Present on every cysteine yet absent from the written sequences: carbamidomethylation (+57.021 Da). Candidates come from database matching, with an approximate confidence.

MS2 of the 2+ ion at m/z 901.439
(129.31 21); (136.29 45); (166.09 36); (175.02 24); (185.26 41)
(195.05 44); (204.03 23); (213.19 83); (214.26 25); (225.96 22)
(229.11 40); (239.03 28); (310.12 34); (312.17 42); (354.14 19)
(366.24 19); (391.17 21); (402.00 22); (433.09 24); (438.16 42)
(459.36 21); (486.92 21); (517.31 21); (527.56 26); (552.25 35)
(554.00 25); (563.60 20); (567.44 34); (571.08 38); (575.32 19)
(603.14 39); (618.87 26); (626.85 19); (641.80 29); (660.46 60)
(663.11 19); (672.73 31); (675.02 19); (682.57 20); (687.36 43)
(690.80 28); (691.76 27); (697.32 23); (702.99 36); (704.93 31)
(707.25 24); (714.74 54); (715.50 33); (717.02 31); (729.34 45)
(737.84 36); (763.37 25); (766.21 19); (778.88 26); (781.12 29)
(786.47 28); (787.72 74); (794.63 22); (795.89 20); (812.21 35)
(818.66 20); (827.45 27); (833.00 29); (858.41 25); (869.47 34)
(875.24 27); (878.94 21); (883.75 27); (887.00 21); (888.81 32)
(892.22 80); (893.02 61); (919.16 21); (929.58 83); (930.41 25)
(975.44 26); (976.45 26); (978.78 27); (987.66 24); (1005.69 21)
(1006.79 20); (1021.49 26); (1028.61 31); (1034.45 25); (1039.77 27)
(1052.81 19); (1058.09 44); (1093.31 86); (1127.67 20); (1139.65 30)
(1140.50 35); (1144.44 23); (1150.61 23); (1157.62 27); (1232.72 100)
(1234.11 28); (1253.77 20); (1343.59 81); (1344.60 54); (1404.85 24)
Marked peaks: {"310.12": "y2", "438.16": "y4", "729.34": "y6", "858.41": "y7", "929.58": "y8", "1028.61": "y9", "1157.62": "y10", "1343.59": "y12", "213.19": "b2", "312.17": "b3", "459.36": "b4", "195.05": "b2-H2O", "185.26": "a2", "892.22": "precursor-H2O(2+)", "930.41": "y8 M+1", "1344.60": "y12 M+1"}
Interpretation: VLVM[+15.9949]GEEVAEYQGAYK, 0.99
Chemical formula: C80H124N18O27S
Calculated monoisotopic mass: 1800.8604 Da
Explained intensity: 23%
Cleavages seen: 10 of 15
Order taken from the database: V1-L2, G5-E6, Y11-Q12, G13-A14, Y15-K16

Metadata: In terms of species, the sample is from Methylorubrum extorquens PA1. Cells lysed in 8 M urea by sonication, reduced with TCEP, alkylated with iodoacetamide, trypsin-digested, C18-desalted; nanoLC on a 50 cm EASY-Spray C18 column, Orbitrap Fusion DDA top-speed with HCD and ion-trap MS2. The sample: strain: PA1; material: bacterial cells; setting: in planta (Arabidopsis thaliana phyllosphere). Peptides were produced with trypsin as the protease. Fragmentation: HCD; instrument: Orbitrap Fusion. MS2 resolution: low (0.5 m/z tolerance).